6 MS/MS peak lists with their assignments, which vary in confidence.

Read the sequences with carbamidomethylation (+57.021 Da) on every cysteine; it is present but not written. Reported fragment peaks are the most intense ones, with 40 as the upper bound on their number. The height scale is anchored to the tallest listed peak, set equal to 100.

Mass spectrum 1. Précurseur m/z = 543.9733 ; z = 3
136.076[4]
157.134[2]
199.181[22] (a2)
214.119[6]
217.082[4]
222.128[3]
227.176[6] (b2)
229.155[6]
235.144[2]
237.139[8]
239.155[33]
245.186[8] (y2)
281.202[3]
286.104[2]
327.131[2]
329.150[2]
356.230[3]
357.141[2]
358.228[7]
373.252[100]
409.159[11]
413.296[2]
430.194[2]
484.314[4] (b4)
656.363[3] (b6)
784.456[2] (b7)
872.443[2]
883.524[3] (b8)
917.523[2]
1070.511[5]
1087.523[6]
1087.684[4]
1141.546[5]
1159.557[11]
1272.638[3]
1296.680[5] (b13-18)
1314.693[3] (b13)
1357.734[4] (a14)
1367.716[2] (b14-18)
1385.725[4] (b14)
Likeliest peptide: LIKEGDKVGASESALL
Chance of being right: 90%
Formula: C71H124N18O25; Monoisotopic mass: 1628.8985 Da; Explained intensity: 21%

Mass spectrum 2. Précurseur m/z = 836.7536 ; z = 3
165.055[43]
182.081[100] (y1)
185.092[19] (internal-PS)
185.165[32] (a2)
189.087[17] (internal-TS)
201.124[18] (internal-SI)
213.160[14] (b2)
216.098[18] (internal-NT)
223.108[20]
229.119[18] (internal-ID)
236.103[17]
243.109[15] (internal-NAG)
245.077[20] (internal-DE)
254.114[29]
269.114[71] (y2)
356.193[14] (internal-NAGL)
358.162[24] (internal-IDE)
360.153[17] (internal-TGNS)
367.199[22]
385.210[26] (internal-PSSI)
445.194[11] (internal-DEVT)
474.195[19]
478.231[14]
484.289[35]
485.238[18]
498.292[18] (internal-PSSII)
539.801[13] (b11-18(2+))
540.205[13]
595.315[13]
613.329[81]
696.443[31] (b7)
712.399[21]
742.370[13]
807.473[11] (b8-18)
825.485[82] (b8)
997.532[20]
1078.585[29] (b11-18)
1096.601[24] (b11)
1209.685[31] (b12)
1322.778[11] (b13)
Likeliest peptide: IVKNAGLEPSSIIDEVTGNSNTSY
Chance of being right: 90%
Formula: C107H174N28O41; Monoisotopic mass: 2507.2391 Da; Explained intensity: 64%

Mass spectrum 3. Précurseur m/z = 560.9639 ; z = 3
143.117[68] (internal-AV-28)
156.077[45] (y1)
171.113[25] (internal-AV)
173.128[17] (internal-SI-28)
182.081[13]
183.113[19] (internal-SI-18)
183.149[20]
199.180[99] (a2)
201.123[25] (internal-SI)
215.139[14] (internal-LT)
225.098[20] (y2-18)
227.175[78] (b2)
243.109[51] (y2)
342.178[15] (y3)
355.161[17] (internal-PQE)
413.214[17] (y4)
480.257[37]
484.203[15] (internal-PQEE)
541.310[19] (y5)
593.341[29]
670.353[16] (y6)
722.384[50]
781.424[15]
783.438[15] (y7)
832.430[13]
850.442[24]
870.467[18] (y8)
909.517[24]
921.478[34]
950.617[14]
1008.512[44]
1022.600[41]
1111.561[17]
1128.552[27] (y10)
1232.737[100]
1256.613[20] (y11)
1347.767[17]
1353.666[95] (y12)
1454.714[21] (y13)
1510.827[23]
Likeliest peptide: LLTPQEESIEKAVSH
Chance of being right: 99%
Formula: C73H121N19O26; Monoisotopic mass: 1679.8730 Da; Explained intensity: 59%

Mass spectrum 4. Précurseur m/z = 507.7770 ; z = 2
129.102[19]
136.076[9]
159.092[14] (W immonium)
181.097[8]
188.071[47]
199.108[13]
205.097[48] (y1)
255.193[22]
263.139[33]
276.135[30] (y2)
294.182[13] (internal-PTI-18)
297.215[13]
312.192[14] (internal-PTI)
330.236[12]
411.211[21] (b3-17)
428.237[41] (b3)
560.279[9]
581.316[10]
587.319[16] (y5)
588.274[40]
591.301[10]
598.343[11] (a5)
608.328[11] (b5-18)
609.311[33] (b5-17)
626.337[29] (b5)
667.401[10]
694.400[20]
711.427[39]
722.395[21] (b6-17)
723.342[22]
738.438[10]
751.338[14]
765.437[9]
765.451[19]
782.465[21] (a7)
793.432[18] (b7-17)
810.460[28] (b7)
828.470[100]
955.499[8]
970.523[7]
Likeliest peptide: RRDPTIAW
Chance of being right: 99%
Formula: C45H71N15O12; Monoisotopic mass: 1013.5407 Da; Explained intensity: 42%

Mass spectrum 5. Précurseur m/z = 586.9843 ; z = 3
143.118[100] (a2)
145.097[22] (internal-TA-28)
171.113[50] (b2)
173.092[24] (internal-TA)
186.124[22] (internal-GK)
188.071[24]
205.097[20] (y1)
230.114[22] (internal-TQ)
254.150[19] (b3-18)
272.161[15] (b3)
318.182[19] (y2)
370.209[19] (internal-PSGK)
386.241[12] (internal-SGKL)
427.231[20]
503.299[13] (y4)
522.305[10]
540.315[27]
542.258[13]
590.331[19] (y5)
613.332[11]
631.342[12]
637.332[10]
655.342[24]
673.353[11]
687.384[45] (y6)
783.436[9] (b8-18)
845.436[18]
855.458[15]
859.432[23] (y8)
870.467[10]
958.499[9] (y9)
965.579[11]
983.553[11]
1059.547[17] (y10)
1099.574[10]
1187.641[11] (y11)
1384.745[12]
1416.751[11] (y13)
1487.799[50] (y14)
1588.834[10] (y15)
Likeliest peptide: AVTATQKTVDGPSGKLW
Chance of being right: 99%
Formula: C78H127N21O25; Monoisotopic mass: 1757.9312 Da; Explained intensity: 69%

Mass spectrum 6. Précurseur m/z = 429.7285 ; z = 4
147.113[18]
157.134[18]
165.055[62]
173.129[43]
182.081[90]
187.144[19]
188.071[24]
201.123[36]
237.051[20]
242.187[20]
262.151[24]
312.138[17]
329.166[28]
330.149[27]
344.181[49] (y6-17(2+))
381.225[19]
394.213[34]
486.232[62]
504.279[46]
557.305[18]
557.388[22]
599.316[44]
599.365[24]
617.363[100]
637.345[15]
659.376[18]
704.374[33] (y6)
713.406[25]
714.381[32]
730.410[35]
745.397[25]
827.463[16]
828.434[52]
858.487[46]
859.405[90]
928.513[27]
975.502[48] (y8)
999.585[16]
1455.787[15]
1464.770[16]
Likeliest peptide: NIRKNDDRPGIRDF
Chance of being right: 60%
Also possible: another sequence or form 40%

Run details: Sample source (organism): Caenorhabditis elegans. Proteolysis was carried out with chymotrypsin.